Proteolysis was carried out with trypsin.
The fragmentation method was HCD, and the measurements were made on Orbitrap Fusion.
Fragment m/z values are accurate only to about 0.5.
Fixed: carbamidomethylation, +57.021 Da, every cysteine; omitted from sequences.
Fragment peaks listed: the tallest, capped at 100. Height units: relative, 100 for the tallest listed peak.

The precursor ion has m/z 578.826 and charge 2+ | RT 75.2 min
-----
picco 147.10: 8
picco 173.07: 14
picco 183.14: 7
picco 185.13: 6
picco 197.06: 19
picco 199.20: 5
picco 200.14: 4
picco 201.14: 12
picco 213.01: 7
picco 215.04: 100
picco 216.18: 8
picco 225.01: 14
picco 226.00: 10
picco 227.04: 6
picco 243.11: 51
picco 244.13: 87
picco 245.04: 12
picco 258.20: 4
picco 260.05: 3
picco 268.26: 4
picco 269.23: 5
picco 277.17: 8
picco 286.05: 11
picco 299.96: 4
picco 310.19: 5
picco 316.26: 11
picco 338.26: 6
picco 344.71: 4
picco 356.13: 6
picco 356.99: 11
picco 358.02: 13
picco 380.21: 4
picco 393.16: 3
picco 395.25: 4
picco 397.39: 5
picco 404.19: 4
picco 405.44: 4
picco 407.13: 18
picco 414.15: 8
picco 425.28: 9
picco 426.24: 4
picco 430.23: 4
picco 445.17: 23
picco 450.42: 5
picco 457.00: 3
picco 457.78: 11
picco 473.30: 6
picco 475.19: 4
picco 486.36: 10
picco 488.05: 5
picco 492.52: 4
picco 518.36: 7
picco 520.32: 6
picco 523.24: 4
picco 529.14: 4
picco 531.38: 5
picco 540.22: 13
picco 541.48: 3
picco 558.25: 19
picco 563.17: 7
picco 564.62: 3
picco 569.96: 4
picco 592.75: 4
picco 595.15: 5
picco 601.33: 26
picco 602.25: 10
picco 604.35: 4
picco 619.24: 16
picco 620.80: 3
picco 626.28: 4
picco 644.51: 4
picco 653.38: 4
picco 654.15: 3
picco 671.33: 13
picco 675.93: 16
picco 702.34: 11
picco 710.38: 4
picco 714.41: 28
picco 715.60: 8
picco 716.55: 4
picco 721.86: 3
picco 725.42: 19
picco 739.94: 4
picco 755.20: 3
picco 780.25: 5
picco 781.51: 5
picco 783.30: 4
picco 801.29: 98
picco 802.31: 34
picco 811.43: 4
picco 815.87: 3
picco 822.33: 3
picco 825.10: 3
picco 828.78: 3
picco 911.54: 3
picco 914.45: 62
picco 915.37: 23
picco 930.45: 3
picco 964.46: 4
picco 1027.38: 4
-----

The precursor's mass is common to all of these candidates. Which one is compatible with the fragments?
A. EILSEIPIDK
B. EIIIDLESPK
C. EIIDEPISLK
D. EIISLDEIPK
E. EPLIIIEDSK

It is D, EIISLDEIPK. Ion matches (b and y): 9 for A, 9 for B, 8 for C, 14 for D and 4 for E.

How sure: 0.99
Peak annotations:
ion	m/z
y1	147.10
a2	215.04
b2-H2O	225.01
b2	243.11
y2	244.13
b3-H2O	338.26
b3	356.13
b4-H2O	425.28
y8^2	457.78
y4	486.36
y5	601.33
y5 M+1	602.25
b6-H2O	653.38
b6	671.33
y6	714.41
y6 M+1	715.60
y7	801.29
y7 M+1	802.31
y8	914.45
y8 M+1	915.37